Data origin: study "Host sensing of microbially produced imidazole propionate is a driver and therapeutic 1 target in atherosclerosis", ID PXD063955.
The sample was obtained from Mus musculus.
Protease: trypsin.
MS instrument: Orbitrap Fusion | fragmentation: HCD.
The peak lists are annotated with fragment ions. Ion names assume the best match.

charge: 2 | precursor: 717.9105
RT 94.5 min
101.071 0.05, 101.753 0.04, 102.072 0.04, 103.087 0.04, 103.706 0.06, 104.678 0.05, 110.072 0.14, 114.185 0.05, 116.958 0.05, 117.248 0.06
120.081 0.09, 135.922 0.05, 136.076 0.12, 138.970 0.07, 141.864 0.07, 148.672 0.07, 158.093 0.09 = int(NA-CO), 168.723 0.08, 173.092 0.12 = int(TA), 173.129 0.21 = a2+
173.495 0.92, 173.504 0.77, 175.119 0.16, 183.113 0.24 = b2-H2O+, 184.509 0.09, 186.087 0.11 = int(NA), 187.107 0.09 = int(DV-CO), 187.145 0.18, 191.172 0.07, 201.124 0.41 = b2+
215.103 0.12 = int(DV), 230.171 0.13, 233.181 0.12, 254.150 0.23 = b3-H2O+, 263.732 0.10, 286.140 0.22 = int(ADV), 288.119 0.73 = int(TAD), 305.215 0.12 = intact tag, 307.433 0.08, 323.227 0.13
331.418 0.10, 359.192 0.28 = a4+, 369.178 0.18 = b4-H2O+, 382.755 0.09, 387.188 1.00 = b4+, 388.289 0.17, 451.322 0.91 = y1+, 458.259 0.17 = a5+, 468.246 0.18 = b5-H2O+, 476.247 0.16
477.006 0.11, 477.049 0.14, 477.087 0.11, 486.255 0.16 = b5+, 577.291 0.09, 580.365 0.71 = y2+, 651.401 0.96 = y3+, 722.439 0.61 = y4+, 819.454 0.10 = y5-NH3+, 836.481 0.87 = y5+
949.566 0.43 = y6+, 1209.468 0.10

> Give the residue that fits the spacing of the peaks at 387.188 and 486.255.
Peak-to-peak difference 99.067; matches valine (V), residue mass 99.068.

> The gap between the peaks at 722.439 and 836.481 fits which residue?
Subtraction gives 114.042, which matches the residue mass of asparagine (N) (114.043).

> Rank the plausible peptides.
* VTADVINAAEK[+304.2071] (0.99)

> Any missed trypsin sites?
No site was missed.

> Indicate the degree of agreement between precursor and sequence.
By calculation the m/z is 717.9098, which means an error of +1.0 ppm.